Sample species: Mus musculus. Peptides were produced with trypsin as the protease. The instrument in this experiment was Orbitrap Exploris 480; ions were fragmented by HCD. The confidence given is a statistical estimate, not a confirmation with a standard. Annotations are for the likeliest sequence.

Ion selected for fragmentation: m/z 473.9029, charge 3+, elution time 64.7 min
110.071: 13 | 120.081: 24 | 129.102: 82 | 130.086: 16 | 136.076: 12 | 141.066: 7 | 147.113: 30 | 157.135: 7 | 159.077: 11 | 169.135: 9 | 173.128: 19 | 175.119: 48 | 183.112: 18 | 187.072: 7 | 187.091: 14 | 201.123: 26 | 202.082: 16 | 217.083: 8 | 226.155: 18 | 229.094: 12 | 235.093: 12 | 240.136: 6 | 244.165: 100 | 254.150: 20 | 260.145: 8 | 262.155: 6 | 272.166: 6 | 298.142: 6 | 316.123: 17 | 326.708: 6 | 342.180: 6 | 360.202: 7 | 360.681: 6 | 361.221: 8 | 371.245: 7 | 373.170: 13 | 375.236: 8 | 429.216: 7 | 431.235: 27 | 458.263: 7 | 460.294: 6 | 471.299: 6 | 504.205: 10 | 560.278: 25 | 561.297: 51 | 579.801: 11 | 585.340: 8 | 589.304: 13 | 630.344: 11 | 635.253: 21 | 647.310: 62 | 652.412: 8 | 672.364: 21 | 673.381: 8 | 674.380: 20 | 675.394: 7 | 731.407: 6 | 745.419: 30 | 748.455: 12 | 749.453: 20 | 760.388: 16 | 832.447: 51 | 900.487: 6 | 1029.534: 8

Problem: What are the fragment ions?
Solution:
| m/z | ion |
|---|---|
| 147.11 | y(1) |
| 244.17 | y(2) |
| 471.30 | y(4) |
| 585.34 | y(5) |
| 672.36 | y(6) |
| 900.49 | y(8) |
| 1029.53 | y(9) |
| 635.25 | b(5) |
| 129.10 | y(1)-H2O |
| 130.09 | y(1)-NH3 |
| 226.16 | y(2)-H2O |
| 373.17 | b(3)-H2O |
| 187.09 | b(3)-H2O 2+ |
| 235.09 | a(2) |
| 342.18 | int. NNI |

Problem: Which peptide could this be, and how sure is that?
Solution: {"MMKEDISNNIPK": "99%"}